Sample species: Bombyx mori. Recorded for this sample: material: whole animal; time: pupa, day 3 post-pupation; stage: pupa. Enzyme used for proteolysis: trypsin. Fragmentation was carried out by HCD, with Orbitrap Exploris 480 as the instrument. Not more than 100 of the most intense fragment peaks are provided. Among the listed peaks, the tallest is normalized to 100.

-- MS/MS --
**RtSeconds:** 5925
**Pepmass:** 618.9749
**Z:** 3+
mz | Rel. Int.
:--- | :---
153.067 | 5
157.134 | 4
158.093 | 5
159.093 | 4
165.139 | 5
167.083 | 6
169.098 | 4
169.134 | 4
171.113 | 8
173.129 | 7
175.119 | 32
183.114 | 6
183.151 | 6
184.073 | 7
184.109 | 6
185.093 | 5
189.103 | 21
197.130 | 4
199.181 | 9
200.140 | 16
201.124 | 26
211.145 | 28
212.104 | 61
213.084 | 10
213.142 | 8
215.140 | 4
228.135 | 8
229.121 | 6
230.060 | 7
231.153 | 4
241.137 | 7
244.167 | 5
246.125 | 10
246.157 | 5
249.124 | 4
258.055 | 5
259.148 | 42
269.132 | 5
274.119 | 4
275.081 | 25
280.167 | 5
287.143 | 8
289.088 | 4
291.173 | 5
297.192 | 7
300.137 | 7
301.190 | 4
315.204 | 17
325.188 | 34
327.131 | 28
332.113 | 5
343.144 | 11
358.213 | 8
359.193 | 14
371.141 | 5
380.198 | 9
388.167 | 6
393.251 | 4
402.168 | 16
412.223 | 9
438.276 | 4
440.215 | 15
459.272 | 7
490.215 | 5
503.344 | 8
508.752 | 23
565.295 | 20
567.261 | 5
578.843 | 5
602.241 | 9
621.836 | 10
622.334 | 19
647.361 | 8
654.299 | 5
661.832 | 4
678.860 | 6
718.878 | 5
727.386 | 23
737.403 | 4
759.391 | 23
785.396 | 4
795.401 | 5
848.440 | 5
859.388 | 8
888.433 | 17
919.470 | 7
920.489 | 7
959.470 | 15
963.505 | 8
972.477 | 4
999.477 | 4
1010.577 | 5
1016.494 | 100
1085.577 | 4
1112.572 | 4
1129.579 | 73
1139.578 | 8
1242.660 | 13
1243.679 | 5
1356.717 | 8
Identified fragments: 175.119 (y1) | 246.157 (y2) | 459.272 (y4) | 622.334 (y5) | 759.391 (y6) | 380.198 (y6²⁺) | 888.433 (y7) | 959.470 (y8) | 1016.494 (y9) | 508.752 (y9²⁺) | 1129.579 (y10) | 565.295 (y10²⁺) | 1242.660 (y11) | 621.836 (y11²⁺) | 1356.717 (y12) | 678.860 (y12²⁺) | 727.386 (y13²⁺) | 287.143 (b2) | 402.168 (b3) | 158.093 (y1-NH3) | 999.477 (y9-NH3) | 718.878 (y13-NH3²⁺) | 269.132 (b2-H2O) | 259.148 (a2) | 171.113 (internal-IG) | 184.109 (internal-PN-CO) | 200.140 (internal-NI-CO) | 212.104 (internal-PN) | 228.135 (internal-NI) | 325.188 (internal-PNI) | 327.131 (internal-DPN) | 438.276 (internal-PNII) | 440.215 (internal-DPNI)
Candidates, best first:
#1 (+42.01)-IMDPNIIGAEHYNVAR 85%
PTMs: acetylation on the N-terminus
Molecular formula: C81H127N23O25S
Calculated monoisotopic mass: 1853.9094 Da
Share of listed intensity explained: 58%
Backbone bonds with an ion: 13 of 15
Measured neutral mass: 1853.903 Da
Order not fixed by the main ion series: I1-M2, N13-V14